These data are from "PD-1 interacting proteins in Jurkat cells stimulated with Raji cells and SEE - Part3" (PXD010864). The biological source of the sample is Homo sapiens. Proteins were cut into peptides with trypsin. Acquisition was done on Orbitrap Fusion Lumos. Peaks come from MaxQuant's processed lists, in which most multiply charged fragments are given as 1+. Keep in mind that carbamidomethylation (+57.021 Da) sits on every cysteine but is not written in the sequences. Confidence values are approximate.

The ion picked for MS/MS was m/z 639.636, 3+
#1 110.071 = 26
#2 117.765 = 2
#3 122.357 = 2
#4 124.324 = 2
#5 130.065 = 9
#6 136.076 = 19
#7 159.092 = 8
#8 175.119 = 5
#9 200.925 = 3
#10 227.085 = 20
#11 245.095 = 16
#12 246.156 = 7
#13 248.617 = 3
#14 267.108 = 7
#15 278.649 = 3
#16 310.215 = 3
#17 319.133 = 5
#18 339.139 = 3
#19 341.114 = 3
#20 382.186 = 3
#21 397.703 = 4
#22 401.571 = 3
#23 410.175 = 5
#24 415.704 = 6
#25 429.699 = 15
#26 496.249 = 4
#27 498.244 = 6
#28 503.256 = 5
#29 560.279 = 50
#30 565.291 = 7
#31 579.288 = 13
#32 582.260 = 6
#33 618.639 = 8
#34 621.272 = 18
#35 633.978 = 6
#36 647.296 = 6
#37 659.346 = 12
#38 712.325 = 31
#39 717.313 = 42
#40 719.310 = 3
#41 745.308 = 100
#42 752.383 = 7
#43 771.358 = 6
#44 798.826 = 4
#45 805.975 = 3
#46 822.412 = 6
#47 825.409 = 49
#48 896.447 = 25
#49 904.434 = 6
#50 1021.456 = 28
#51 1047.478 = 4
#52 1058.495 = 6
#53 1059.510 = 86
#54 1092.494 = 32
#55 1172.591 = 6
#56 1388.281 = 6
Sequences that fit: {"HEM(ox)PPHIYAISESAYR": "99%"}
Modified residues: oxidation on M3 | Molecular formula: C85H125N23O26S | Monoisotopic mass: 1915.8887 Da | Explained intensity: 65% | Bonds covered: 9 of 15 | Source protein: Myosin-10 (MYH10, P35580) | Species: Homo sapiens
Interpreted peaks: 110.071 immonium H, 136.076 immonium Y, 175.119 y1, 245.095 M(ox)P internal, 267.108 b2, 429.699 b7++, 496.249 y4, 712.325 y6, 717.313 a6, 745.308 b6, 752.383 y13++, 825.409 y7, 896.447 y8, 1021.456 b8, 1059.510 y9, 1092.494 b9, 1172.591 y10